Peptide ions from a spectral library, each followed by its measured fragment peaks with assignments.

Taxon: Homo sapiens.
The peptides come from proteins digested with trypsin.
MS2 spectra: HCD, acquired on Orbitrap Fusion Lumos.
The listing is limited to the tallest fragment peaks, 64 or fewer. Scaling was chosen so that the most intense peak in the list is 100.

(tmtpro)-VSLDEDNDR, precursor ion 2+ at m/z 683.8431
mz:112.087 int:2 immonium R-NH3;
mz:158.092 int:6 y1-NH3;
mz:175.119 int:78 y1;
mz:178.409 int:28;
mz:230.077 int:3 int DN;
mz:230.170 int:11;
mz:233.180 int:5;
mz:273.119 int:5 y2-NH3;
mz:290.146 int:5 y2;
mz:305.214 int:10 cleaved tag;
mz:370.136 int:3;
mz:376.288 int:12 a1;
mz:387.162 int:10 y3-NH3;
mz:404.189 int:83 y3;
mz:404.283 int:30 b1;
mz:491.315 int:14 b2;
mz:502.189 int:3 y4-NH3;
mz:519.216 int:21 y4;
mz:576.404 int:3 a3;
mz:586.389 int:3 b3-H2O;
mz:604.399 int:10 b3;
mz:630.248 int:6 y5-H2O;
mz:648.258 int:77 y5;
mz:662.832 int:3;
mz:674.837 int:8 parent-H2O^2;
mz:719.426 int:40 b4;
mz:746.259 int:3 y6-NH3;
mz:763.285 int:9 y6;
mz:820.473 int:3 a5;
mz:848.468 int:12 b5;
mz:876.368 int:6 y7;
mz:946.375 int:3 y8-NH3;
mz:963.400 int:35 y8;
mz:963.494 int:32 b6;
mz:1031.428 int:3;
mz:1032.428 int:3;
mz:1036.441 int:3;
mz:1037.444 int:4;
mz:1062.468 int:7;
mz:1077.536 int:4 b7;
mz:1119.490 int:3;
mz:1134.502 int:7;
mz:1137.512 int:13;
mz:1187.523 int:7;
mz:1188.517 int:18;
mz:1191.529 int:8;
mz:1192.555 int:22 b8;
mz:1193.538 int:12;
mz:1194.534 int:17;
mz:1204.542 int:21;
mz:1205.539 int:82;
mz:1205.639 int:3;
mz:1206.538 int:100;
mz:1206.641 int:7;
mz:1209.549 int:60;
mz:1210.553 int:70;
mz:1210.653 int:3;
mz:1211.557 int:93;
mz:1211.655 int:6;
mz:1212.661 int:7;
mz:1233.535 int:5;
mz:1235.538 int:6;
mz:1236.542 int:6;
mz:1239.551 int:5
P(correct): 99%

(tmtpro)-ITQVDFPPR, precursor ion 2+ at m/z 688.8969
mz:110.071 int:7;
mz:120.081 int:9 immonium F;
mz:136.076 int:4;
mz:175.119 int:6 y1;
mz:178.406 int:100;
mz:178.412 int:34;
mz:178.416 int:4;
mz:230.170 int:15;
mz:233.180 int:4;
mz:245.129 int:3;
mz:255.145 int:5 y2-NH3;
mz:272.172 int:5 y2;
mz:305.214 int:13 cleaved tag;
mz:323.225 int:8;
mz:352.198 int:17 y3-NH3;
mz:369.225 int:16 y3;
mz:376.252 int:7;
mz:390.304 int:5 a1;
mz:418.299 int:18 b1;
mz:451.320 int:9;
mz:475.322 int:3;
mz:490.295 int:4;
mz:516.293 int:88 y4;
mz:519.347 int:4 b2;
mz:575.390 int:5;
mz:576.395 int:8;
mz:603.378 int:5;
mz:639.401 int:5;
mz:642.858 int:3;
mz:647.405 int:5 b3;
mz:677.416 int:3;
mz:685.310 int:3;
mz:701.488 int:3;
mz:713.869 int:3;
mz:804.454 int:4;
mz:817.411 int:4;
mz:861.500 int:31 b5;
mz:862.503 int:40;
mz:952.501 int:4;
mz:952.997 int:11;
mz:955.502 int:11;
mz:956.005 int:19;
mz:959.494 int:5 y8;
mz:960.496 int:12;
mz:1008.570 int:4 b6;
mz:1009.572 int:11;
mz:1073.581 int:3;
mz:1146.616 int:3;
mz:1148.625 int:7;
mz:1199.625 int:5;
mz:1203.648 int:3;
mz:1204.644 int:4;
mz:1205.646 int:6;
mz:1215.654 int:12;
mz:1216.651 int:44;
mz:1217.652 int:55;
mz:1220.664 int:28;
mz:1221.667 int:33;
mz:1222.670 int:52;
mz:1247.651 int:3;
mz:1251.665 int:4;
mz:1265.594 int:3;
mz:1266.585 int:3;
mz:1271.609 int:4
P(correct): 99%